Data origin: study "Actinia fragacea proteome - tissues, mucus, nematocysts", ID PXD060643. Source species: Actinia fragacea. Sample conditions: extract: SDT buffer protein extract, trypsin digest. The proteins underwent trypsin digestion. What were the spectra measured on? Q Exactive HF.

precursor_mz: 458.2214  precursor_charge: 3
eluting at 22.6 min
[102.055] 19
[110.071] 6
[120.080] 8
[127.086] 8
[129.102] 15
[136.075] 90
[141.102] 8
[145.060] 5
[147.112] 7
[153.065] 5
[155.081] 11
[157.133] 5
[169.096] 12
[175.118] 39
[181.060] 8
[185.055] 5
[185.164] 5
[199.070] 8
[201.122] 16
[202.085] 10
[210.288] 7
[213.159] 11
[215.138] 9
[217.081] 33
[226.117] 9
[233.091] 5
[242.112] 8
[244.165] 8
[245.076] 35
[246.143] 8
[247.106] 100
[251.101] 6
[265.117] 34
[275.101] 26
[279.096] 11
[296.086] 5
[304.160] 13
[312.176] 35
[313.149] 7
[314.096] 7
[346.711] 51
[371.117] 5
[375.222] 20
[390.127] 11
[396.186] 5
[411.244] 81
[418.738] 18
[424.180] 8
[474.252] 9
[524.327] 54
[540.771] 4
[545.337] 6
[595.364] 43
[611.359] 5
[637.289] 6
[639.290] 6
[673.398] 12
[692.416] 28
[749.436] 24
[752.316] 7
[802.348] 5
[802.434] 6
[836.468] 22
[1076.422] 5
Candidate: EYDESGPAIVHR (confidence 99%)
Modified residues: none | Mass error: +0.3 ppm | Bonds covered: 9 of 11 | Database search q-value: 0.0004 | Residues the ladder does not order: E1-Y2, D3-E4
Explained peaks: y1 at 175.118, y2 at 312.176, y3 at 411.244, y4 at 524.327, y5 at 595.364, y6 at 692.416, y6^2 at 346.711, y7 at 749.436, y7^2 at 375.222, y8 at 836.468, y8^2 at 418.738, y10^2 at 540.771, y9-H2O^2 at 474.252, b2-H2O at 275.101, b3-H2O at 390.127, a1 at 102.055, a2 at 265.117, internal GP-CO at 127.086, internal PA-CO at 141.102, internal SG at 145.060, internal GP at 155.081, internal PA at 169.096, internal IV-CO at 185.164, internal ES-H2O at 199.070, internal IV at 213.159, internal ES at 217.081, internal GPA at 226.117, internal SGP at 242.112, internal DE at 245.076, internal YD-CO at 251.101, internal YD at 279.096, internal SGPA at 313.149, H immonium at 110.071, Y immonium at 136.075